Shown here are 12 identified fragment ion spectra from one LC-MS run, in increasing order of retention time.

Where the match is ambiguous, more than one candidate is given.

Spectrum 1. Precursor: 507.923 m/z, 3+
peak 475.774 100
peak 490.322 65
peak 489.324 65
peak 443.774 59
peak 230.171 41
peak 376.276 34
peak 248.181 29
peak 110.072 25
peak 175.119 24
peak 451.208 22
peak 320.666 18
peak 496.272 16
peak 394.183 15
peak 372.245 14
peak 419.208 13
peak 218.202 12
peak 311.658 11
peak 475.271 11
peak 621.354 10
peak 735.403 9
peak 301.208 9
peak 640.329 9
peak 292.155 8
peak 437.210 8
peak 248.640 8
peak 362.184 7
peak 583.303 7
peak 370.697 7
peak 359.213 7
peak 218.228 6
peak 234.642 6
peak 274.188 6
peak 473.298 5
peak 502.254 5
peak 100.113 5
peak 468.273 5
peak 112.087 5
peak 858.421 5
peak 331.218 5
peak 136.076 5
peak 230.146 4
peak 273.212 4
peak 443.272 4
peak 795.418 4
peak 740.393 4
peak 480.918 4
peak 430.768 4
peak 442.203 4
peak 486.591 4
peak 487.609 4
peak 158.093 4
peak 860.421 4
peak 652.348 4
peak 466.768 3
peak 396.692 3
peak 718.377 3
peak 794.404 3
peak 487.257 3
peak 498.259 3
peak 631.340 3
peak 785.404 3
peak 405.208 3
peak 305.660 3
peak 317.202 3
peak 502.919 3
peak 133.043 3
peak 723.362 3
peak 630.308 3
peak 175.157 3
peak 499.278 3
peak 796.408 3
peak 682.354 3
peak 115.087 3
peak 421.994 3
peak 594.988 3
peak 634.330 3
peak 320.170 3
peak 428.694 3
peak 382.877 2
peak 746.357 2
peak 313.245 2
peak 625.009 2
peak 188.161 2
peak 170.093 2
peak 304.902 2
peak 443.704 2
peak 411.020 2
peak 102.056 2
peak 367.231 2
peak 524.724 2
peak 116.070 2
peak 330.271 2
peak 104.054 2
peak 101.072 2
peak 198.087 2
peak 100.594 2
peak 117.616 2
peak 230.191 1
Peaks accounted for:
mz,ion
376.276,y1
490.322,y2
621.354,y3
735.403,y4
359.213,b1
496.272,b2
248.640,b2++
583.303,b3
292.155,b3++
640.329,b4
320.666,b4++
394.183,b5++
451.208,b6++
473.298,y2-NH3
718.377,y4-NH3
311.658,b4-H2O++
723.362,b5-CH4SO
442.203,b6-H2O++
331.218,a1
468.273,a2
486.591,p-CH4SO+++
502.254,p-NH3+++
102.056,imm(E)
104.054,imm(M)
110.072,imm(H)
230.171,tag ion
Match: (+229.16)-EHSGM(+15.99)NMNK(+229.16)
Conf.: very strong
Alternatives: nothing close

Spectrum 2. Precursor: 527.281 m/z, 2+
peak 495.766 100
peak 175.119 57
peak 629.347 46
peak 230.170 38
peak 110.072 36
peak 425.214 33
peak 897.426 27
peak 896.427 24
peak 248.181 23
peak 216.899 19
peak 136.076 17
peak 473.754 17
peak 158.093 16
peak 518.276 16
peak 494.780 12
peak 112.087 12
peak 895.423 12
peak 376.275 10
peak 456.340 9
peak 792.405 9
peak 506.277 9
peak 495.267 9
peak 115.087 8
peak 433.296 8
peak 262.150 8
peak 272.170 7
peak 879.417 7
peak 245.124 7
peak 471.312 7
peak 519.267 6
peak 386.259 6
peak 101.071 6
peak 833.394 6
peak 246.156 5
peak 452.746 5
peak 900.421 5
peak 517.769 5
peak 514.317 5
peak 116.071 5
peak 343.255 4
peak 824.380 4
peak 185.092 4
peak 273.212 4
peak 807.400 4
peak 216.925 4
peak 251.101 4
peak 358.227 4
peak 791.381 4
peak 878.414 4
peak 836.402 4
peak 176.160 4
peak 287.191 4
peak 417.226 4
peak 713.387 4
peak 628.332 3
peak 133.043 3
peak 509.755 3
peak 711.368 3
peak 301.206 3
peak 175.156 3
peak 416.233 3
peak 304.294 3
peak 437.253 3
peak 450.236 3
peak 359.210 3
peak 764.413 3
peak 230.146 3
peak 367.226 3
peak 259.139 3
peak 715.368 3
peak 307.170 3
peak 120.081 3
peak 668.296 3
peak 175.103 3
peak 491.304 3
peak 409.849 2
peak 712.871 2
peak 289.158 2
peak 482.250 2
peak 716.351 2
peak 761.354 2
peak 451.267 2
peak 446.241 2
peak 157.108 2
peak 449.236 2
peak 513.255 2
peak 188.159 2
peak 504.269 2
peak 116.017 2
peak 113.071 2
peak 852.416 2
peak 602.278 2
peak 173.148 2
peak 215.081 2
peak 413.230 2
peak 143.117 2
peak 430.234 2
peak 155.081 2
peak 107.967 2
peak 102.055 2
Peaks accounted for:
mz,ion
175.119,y1
262.150,y2
425.214,y3
668.296,y5
287.191,b1
386.259,b2
514.317,b3
629.347,b4
792.405,b5
157.108,y1-H2O
158.093,y1-NH3
245.124,y2-NH3
764.413,a5
518.276,p-H2O++
101.071,imm(Q)
112.087,imm(R-NH3)
136.076,imm(Y)
230.170,tag ion
Match: (+229.16)-GVQDYSR
Conf.: very strong
Alternatives: nothing close

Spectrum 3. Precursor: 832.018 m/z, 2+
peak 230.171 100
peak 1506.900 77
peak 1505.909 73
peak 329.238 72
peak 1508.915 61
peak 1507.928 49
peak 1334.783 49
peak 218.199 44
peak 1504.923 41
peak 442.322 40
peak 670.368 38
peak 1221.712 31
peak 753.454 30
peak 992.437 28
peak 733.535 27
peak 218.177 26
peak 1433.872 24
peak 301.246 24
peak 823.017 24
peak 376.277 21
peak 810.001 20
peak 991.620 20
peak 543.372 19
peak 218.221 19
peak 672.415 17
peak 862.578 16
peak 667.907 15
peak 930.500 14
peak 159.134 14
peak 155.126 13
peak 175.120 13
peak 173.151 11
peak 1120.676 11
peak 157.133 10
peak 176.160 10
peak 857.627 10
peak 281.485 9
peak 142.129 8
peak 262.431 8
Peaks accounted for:
mz,ion
376.277,y1
733.535,y2
862.578,y3
991.620,y4
1221.712,y6
667.907,y7++
329.238,b1
442.322,b2
543.372,b3
672.415,b4
930.500,b6
301.246,a1
823.017,p-H2O++
230.171,tag ion
Match: (+229.16)-VLTEEEK(+229.16)K(+229.16)
Conf.: very strong
Alternatives: nothing close

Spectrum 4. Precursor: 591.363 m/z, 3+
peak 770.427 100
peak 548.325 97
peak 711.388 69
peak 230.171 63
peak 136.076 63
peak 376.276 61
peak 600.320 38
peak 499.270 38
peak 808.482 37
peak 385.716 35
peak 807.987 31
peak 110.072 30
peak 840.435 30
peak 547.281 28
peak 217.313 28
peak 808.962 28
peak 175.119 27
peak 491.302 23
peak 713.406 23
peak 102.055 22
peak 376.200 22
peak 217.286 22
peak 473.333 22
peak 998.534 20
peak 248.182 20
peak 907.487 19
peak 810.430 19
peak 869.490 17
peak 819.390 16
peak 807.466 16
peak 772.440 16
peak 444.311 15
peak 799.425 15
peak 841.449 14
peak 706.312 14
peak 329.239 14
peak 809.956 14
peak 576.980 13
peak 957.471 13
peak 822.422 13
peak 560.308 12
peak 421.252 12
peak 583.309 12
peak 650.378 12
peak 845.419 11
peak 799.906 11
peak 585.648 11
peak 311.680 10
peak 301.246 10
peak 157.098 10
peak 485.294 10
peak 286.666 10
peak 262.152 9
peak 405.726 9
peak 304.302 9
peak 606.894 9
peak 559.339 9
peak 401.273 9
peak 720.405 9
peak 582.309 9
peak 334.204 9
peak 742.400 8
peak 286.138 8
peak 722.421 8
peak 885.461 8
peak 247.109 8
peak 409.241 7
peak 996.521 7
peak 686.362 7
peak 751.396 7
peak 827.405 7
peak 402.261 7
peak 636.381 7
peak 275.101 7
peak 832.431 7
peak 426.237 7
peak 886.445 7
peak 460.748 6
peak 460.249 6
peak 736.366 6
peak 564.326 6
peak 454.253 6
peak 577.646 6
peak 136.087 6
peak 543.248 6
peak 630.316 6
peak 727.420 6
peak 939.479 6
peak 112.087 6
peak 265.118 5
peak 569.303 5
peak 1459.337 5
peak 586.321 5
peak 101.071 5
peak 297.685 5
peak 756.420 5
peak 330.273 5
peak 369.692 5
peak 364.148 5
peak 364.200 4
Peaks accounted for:
mz,ion
376.276,y1
473.333,y2
444.311,y4++
606.894,y7++
722.421,y9++
329.239,b1
560.308,b3
756.420,b5
885.461,b6
650.378,b8++
713.406,y9-H2O++
301.246,a1
102.055,imm(E)
230.171,tag ion
Match: (+229.16)-VC(+57.02)APVEGK(+229.16)PK(+229.16)
Conf.: strong
Alternatives: nothing close

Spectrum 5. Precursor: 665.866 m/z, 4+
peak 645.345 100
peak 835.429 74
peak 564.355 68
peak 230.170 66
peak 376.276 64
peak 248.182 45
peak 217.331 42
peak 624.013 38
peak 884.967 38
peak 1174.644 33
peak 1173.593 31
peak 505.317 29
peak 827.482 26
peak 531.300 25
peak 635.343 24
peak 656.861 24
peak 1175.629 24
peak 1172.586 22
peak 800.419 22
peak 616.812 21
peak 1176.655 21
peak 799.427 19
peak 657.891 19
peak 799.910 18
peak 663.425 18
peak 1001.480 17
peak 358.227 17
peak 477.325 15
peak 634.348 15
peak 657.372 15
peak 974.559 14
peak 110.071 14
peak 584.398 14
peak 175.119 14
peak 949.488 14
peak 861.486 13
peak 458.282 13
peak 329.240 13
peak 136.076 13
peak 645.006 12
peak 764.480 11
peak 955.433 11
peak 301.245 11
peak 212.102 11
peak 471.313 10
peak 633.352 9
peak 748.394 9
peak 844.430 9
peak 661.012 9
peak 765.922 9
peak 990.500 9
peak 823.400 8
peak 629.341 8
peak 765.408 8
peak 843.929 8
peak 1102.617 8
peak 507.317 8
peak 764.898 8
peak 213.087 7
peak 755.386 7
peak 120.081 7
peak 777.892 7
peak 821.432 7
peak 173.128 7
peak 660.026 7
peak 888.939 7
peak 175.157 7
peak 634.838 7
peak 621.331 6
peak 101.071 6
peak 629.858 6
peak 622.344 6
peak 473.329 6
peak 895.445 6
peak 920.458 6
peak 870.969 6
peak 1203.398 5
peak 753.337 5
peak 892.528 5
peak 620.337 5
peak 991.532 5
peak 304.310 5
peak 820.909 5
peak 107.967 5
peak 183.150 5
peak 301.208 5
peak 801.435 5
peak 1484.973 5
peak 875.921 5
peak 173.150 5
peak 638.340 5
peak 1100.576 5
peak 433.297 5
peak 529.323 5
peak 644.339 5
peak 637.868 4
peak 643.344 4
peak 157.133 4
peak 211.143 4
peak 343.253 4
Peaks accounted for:
mz,ion
376.276,y1
477.325,y2
564.355,y3
663.425,y4
764.480,y5
892.528,y6
645.345,b4
616.812,b9++
799.910,b13++
835.429,b14++
884.967,b15++
1100.576,b8-H2O
755.386,b12-H2O++
990.500,b17-H2O++
101.071,imm(Q)
136.076,imm(Y)
230.170,tag ion
800.419,b13++ M+1
Match: (+229.16)-TGQEYRPGNPPTAAVQTVSTK(+229.16)
Conf.: very strong
Alternatives: nothing close
Probable second peptide in the scan: (+229.16)-VSDYEMK(+229.16) [z=2] - y2 507.317, b3 531.300, y4 799.427, b5 823.400, y6 1001.480

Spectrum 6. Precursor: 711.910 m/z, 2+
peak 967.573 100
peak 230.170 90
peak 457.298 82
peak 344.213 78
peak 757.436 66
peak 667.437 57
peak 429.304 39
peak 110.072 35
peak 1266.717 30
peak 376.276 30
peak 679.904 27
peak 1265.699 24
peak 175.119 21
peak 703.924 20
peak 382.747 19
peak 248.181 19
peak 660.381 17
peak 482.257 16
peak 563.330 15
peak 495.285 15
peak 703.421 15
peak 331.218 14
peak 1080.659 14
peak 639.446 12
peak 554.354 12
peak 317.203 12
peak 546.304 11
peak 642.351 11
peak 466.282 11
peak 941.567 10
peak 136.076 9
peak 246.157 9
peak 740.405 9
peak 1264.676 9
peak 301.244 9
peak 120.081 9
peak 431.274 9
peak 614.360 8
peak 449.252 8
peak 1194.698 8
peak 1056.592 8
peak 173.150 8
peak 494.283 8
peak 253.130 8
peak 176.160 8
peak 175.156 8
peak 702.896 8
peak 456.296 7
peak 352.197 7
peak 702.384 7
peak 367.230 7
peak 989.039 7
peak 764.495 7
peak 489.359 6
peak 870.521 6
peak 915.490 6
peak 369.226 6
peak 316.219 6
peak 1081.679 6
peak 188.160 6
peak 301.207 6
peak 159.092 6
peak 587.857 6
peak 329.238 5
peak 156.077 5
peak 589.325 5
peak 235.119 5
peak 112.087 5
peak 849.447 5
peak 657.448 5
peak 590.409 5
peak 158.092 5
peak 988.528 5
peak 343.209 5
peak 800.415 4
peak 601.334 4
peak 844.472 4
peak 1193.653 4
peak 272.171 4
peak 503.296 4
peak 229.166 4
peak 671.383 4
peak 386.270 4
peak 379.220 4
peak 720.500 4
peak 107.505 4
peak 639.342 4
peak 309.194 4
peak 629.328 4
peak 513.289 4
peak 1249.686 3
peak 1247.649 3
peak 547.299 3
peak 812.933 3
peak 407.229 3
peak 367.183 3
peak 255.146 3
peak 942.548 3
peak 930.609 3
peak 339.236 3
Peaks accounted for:
mz,ion
376.276,y1
489.359,y2
590.409,y3
941.567,y6
1056.592,y7
367.230,b1
482.257,b2
629.328,b3
339.236,a1
601.334,a3
110.072,imm(H)
120.081,imm(F)
230.170,tag ion
Match: (+229.16)-HDFGFTIK(+229.16)
Conf.: strong
Alternatives: nothing close
Probable second peptide in the scan: (+229.16)-NLPLPPPPPPR [z=2] - y1 175.119, y2 272.171, y3 369.226, b2 457.298, b3 554.354, y5 563.330, y6 660.381, b4 667.437, y7 757.436, y8 870.521, y9 967.573, y10 1080.659

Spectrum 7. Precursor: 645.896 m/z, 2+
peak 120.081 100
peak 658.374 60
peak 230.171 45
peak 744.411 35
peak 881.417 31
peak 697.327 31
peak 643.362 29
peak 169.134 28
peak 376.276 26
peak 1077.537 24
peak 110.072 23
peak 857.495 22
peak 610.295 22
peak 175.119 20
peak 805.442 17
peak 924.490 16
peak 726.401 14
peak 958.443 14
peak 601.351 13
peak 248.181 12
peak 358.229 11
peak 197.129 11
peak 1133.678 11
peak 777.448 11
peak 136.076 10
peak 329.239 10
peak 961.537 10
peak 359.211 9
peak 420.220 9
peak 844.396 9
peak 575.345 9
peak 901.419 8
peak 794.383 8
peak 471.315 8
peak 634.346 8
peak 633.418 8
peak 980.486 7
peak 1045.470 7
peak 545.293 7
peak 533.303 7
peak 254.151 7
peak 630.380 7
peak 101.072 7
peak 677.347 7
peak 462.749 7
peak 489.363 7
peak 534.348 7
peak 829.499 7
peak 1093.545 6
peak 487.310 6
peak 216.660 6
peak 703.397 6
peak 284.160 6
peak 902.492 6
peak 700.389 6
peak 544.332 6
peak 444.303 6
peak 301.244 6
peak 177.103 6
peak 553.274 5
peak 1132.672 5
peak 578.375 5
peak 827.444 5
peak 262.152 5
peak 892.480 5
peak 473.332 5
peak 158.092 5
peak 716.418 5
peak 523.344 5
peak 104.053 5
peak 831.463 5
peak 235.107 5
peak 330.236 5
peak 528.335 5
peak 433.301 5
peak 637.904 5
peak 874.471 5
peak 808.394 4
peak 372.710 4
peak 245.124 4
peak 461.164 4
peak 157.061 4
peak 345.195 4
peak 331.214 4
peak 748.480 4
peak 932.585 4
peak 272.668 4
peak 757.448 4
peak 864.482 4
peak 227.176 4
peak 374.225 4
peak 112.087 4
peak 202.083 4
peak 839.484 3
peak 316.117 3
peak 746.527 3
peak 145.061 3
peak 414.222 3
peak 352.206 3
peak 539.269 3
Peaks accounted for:
mz,ion
376.276,y1
433.301,y2
534.348,y3
633.418,y4
932.585,y6
359.211,b1
545.293,b2
658.374,b3
757.448,b4
331.214,a1
630.380,a3
230.171,tag ion
Match: (+229.16)-EWIVTGK(+229.16)
Conf.: strong
Alternatives: nothing close
Probable second peptide in the scan: (+229.16)-GSLGGGFSSGGFSGGSFSR [z=3] - y1 175.119, y2 262.152, b2 374.225, b3 487.310, b4 544.332, y5 553.274, b5 601.351, y6 610.295, y7 697.327, b7 805.442, y8 844.396, b8 892.480, y9 901.419, y10 958.443, y11 1045.470, b11 1093.545

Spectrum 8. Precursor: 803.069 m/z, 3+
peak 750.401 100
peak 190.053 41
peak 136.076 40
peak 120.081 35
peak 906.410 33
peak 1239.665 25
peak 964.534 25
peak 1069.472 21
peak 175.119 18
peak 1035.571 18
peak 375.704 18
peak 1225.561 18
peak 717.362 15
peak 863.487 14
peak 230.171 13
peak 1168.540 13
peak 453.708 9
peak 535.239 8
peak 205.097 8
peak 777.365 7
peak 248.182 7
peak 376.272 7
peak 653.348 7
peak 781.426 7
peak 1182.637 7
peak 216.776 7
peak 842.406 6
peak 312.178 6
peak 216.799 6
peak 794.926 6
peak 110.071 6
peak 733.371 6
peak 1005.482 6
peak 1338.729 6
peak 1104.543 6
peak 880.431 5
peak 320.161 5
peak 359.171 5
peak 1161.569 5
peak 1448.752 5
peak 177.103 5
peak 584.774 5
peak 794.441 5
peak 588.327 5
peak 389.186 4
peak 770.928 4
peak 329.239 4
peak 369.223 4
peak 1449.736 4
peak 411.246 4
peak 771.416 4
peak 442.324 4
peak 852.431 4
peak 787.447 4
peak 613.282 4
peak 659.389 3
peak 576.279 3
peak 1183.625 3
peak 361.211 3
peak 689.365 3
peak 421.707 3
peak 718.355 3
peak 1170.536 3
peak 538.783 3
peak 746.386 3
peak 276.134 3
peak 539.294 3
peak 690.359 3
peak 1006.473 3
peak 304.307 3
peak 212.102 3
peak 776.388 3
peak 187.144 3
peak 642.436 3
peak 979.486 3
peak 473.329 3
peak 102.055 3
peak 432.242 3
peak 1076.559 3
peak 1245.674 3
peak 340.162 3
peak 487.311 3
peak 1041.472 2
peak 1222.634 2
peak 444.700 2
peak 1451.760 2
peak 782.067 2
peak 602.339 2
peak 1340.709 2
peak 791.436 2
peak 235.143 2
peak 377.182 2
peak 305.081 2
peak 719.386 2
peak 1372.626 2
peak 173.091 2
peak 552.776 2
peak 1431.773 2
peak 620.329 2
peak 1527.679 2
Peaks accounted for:
mz,ion
175.119,y1
312.178,y2
411.246,y3
653.348,y5
750.401,y6
375.704,y6++
863.487,y7
432.242,y7++
964.534,y8
1035.571,y9
1182.637,y10
1239.665,y11
620.329,y11++
1338.729,y12
190.053,b1
305.081,b2
777.365,b4
389.186,b4++
906.410,b5
453.708,b5++
1069.472,b6
535.239,b6++
1168.540,b7
584.774,b7++
1225.561,b8
613.282,b8++
1372.626,b9
733.371,y6-NH3
1222.634,y11-NH3
842.406,b5-CH4SO
444.700,b5-H2O++
1104.543,b7-CH4SO
1161.569,b8-CH4SO
1527.679,b11-NH3
1041.472,a6
173.091,int AT
177.103,int GF-CO
205.097,int GF
212.102,int PN
276.134,int GFA
320.161,int YVG
340.162,int PNQ
377.182,int GFAT
487.311,int K(+229.16)E
602.339,int DK(+229.16)E
717.362,int DDK(+229.16)E
102.055,imm(E)
110.071,imm(H)
120.081,imm(F)
136.076,imm(Y)
230.171,tag ion
Match: (+42.01)-M(+15.99)DDK(+229.16)EYVGFATLPNQVHR
Conf.: very strong
Alternatives: nothing close

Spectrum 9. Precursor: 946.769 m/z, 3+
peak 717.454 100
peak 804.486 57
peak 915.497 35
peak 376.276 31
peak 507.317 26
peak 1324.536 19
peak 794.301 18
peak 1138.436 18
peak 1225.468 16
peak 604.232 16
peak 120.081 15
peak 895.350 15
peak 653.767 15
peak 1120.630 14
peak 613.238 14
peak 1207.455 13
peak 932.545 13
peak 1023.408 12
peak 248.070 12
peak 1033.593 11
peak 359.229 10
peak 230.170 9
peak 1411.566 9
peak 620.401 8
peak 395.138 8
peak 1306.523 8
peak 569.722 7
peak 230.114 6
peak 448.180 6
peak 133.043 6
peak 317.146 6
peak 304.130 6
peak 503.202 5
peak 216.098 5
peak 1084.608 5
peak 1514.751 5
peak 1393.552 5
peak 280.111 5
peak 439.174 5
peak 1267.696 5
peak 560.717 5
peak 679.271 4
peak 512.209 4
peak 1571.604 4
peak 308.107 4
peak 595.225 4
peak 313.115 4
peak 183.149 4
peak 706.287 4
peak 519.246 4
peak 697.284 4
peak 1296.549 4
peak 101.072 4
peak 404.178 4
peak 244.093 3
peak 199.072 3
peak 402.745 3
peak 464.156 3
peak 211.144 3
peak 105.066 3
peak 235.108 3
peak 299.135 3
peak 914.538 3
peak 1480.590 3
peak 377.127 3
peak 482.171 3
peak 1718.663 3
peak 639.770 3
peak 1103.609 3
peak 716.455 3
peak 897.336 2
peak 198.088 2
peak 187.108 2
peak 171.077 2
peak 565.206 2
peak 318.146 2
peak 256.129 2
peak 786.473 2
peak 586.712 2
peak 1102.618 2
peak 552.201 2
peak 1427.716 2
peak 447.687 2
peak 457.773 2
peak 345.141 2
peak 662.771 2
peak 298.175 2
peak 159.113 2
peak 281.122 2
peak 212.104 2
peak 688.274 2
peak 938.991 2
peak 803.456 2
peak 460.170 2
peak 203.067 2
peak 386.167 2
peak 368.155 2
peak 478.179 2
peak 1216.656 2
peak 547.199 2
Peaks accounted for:
mz,ion
376.276,y1
507.317,y2
620.401,y3
717.454,y4
359.229,y4++
804.486,y5
402.745,y5++
932.545,y6
1033.593,y7
1120.630,y8
1267.696,y9
1427.716,y10
1514.751,y11
519.246,b2
679.271,b3
794.301,b4
895.350,b5
1023.408,b6
1138.436,b7
1225.468,b8
1324.536,b9
1411.566,b10
1571.604,b11
1718.663,b12
786.473,y5-H2O
914.538,y6-H2O
457.773,y6-H2O++
1102.618,y8-H2O
1207.455,b8-H2O
1306.523,b9-H2O
1393.552,b10-H2O
1296.549,a9
159.113,int SV-CO
183.149,int PL-CO
187.108,int SV
198.088,int QS-H2O
203.067,int DS
211.144,int PL
212.104,int TQ-H2O
216.098,int QS
230.114,int TQ
235.108,int FS
244.093,int QD
248.070,int SC(+57.02)
280.111,int C(+57.02)F-CO
298.175,int SPL
299.135,int STQ-H2O
308.107,int C(+57.02)F
317.146,int STQ
345.141,int DTQ
377.127,int SC(+57.02)F-H2O
395.138,int SC(+57.02)F
404.178,int STQS
460.170,int DTQD
482.171,int SC(+57.02)FS
101.072,imm(Q)
120.081,imm(F)
133.043,imm(C(cam))
230.170,tag ion
Match: (+229.16)-EC(+57.02)C(+57.02)DTQDSVSC(+57.02)FSTQSPLMK(+229.16)
Conf.: very strong
Alternatives: nothing close

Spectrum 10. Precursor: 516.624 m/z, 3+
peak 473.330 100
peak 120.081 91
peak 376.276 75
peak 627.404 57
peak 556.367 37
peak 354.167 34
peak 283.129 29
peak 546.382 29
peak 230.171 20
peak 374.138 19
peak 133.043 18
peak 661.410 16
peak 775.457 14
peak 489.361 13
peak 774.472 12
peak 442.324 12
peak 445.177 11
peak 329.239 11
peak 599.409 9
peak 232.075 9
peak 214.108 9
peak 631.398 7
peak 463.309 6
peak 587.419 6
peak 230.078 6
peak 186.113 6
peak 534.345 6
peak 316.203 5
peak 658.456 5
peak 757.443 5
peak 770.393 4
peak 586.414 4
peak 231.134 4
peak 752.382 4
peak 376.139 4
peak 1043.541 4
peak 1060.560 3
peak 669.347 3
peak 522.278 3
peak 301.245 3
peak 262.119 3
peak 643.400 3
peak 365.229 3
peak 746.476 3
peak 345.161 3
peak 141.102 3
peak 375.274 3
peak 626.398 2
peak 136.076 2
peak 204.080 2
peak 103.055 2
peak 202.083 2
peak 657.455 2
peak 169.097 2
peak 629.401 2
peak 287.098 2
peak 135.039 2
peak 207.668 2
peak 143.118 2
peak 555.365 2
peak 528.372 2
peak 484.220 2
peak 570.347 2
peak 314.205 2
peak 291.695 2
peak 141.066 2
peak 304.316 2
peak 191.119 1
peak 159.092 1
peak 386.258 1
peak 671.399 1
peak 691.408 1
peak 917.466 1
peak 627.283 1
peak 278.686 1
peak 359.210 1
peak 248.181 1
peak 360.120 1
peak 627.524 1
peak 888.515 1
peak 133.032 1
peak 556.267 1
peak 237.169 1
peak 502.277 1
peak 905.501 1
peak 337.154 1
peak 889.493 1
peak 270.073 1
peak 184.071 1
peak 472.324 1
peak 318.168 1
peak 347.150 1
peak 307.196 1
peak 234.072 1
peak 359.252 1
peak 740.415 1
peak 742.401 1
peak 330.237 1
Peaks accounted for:
mz,ion
376.276,y1
463.309,y2
534.345,y3
631.398,y4
316.203,y4++
359.210,b1
522.278,b2
669.347,b3
770.393,b4
917.466,b5
359.252,y1-NH3
307.196,y4-H2O++
752.382,b4-H2O
742.401,a4
120.081,imm(F)
136.076,imm(Y)
230.171,tag ion
Match: (+229.16)-EYFTFPASK(+229.16)
Conf.: very strong
Alternatives: nothing close
Probable second peptide in the scan: (+229.16)-VINAFNDGLK(+229.16) [z=3] - b2 442.324, y2 489.361, y3 546.382, b3 556.367, b4 627.404, y4 661.410, b5 774.472, y5 775.457, b6 888.515, b8 1060.560

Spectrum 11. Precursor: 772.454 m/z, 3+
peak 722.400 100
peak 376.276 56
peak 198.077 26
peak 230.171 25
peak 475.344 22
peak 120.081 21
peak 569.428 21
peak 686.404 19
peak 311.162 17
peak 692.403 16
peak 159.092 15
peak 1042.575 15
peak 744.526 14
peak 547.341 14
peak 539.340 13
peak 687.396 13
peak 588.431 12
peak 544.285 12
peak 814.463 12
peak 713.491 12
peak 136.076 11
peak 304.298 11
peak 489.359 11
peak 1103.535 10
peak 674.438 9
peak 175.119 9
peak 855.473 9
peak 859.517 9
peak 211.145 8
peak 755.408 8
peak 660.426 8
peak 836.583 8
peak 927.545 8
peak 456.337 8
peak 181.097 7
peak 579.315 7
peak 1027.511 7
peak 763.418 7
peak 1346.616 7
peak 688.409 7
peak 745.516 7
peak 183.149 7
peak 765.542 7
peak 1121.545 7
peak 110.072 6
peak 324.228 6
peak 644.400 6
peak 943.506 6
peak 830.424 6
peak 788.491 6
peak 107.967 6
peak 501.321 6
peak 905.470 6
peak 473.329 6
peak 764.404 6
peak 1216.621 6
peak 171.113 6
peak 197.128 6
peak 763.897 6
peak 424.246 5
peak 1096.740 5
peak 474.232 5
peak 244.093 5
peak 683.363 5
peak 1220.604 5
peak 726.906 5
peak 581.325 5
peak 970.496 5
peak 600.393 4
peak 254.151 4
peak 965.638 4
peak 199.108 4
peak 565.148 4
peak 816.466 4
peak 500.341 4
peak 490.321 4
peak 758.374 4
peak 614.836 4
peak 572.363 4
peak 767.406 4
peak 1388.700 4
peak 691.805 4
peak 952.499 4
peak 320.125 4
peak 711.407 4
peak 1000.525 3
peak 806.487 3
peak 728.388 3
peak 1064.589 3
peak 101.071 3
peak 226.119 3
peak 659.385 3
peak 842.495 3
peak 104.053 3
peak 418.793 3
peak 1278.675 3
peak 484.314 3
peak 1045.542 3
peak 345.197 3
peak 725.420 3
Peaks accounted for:
mz,ion
376.276,y1
475.344,y2
588.431,y3
744.526,y5
501.321,b3
572.363,b4
686.404,b5
814.463,b6
927.545,b7
1042.575,b8
473.329,a3
101.071,imm(Q)
159.092,imm(W)
230.171,tag ion
Match: (+229.16)-SALANQIDWTEIGVIVK(+229.16)
Conf.: very strong
Alternatives: nothing close

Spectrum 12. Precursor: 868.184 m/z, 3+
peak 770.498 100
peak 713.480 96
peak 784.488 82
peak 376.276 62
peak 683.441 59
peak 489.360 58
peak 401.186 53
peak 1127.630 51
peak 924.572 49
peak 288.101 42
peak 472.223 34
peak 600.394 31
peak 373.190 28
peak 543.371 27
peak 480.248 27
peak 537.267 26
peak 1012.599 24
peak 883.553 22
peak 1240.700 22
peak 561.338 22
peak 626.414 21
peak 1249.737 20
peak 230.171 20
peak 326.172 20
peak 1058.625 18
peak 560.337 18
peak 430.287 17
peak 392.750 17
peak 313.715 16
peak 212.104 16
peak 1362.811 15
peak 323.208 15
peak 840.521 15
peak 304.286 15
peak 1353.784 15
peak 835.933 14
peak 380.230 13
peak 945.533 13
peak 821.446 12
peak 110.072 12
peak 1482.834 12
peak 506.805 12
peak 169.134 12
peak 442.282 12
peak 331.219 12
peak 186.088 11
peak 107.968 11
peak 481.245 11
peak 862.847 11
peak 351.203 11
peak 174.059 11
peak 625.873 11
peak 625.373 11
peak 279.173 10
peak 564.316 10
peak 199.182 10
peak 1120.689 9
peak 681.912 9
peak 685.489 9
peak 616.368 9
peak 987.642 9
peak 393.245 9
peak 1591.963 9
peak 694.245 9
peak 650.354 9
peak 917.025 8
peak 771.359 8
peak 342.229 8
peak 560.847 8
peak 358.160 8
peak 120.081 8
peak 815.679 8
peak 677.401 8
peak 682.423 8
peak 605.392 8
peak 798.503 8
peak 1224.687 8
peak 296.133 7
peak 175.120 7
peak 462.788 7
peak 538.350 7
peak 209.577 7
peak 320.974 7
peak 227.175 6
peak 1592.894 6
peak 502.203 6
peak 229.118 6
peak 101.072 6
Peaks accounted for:
mz,ion
376.276,y1
489.360,y2
626.414,y3
313.715,y3++
683.441,y4
342.229,y4++
784.488,y5
392.750,y5++
883.553,y6
442.282,y6++
1012.599,y7
506.805,y7++
1127.630,y8
564.316,y8++
1240.700,y9
1353.784,y10
677.401,y10++
1482.834,y11
917.025,y15++
945.533,y16++
331.219,b1
430.287,b2
543.371,b3
600.394,b4
713.480,b5
770.498,b6
924.572,b8
1120.689,b10
1249.737,b11
1362.811,b12
199.182,int LI-CO
212.104,int GPG
227.175,int LI
229.118,int VE
296.133,int TGH
326.172,int PVE
351.203,int PGPV
358.160,int IDE
480.248,int PGPVE
110.072,imm(H)
230.171,tag ion
Match: (+229.16)-TVLGIGPGPVELIDEVTGHLK(+229.16)
Conf.: very strong
Alternatives: nothing close

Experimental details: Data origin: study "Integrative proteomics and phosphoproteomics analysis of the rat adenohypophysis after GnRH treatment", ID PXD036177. The sample under study is from Rattus norvegicus. Adenohypophysis lysed in 8 M urea, reduced, alkylated, trypsin digested, TMT labelled, high-pH reverse-phase fractionated, IMAC phosphopeptide enrichment; EASY-nLC 1200 nanoLC coupled to Q Exactive HF-X, DDA, MaxQuant. Recorded for this sample: material: adenohypophysis; multiplexed conditions: negative control and GnRH (gonadorelin) treated. Digest: trypsin. Fragmentation used: HCD.